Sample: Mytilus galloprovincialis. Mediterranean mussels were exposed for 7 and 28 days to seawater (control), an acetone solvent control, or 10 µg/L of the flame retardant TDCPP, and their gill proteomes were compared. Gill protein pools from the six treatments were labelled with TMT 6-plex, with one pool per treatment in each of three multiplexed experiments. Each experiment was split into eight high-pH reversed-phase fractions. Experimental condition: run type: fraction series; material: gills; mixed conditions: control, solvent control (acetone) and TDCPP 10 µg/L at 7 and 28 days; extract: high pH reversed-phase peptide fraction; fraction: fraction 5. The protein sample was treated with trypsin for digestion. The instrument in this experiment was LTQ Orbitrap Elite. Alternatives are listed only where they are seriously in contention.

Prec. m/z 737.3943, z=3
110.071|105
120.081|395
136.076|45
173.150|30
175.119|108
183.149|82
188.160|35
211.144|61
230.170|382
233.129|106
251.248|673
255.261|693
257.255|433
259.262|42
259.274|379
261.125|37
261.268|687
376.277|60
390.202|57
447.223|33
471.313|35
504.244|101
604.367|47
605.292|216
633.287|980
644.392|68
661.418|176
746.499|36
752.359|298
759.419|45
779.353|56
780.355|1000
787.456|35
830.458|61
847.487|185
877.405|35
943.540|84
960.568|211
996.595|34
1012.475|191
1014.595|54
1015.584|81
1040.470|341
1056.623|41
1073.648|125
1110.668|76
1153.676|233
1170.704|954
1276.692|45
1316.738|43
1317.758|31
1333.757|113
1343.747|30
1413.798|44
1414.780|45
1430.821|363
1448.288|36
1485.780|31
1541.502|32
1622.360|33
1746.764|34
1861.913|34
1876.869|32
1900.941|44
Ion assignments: nothing assigned
Peptide call: no confident match
Observed mass: 2209.161 Da